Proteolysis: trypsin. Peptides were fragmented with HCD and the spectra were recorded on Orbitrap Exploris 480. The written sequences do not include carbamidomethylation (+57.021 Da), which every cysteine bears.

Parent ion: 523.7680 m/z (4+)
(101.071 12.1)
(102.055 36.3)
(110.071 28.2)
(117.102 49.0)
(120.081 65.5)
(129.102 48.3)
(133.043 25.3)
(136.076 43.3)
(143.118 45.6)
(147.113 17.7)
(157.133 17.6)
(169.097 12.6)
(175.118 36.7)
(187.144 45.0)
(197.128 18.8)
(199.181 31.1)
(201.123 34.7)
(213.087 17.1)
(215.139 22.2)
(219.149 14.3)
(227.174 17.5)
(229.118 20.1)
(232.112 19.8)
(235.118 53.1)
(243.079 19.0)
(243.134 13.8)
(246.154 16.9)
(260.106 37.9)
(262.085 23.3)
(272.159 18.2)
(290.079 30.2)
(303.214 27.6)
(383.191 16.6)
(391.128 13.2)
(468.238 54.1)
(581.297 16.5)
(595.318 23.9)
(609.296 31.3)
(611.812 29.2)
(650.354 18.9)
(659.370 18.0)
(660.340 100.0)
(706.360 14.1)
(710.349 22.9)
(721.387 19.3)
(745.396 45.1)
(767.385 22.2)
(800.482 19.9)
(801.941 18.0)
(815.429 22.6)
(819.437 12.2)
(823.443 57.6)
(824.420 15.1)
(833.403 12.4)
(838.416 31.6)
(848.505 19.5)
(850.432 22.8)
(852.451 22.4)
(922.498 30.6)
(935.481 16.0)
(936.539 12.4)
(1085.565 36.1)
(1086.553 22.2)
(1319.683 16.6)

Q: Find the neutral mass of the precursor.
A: 2091.043 Da [(m/z − 1.00728) × 4].

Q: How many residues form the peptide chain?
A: 17 residues long.

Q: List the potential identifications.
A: VCETLGIPHYVLDYEKR (almost certain)

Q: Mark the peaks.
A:
102.055: E immonium
110.071: H immonium
133.043: C(cam) immonium
136.076: Y immonium
175.118: y1
232.112: a2
260.106: b2
272.159: int. TLG
303.214: y2
391.128: int. CET
595.318: y4
611.812: y9++
660.340: y10++
710.349: y5
745.396: y12++
801.941: y13++
823.443: y6
852.451: y14++
922.498: y7
1085.565: y8
1319.683: y10

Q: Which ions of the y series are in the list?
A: y1, y2, y4, y5, y6, y7, y8, y9, y10, y12, y13 and y14.

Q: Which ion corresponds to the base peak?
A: Peak at m/z 660.340, assigned y10++: the last 10 residues (PHYVLDYEKR), charge 2+.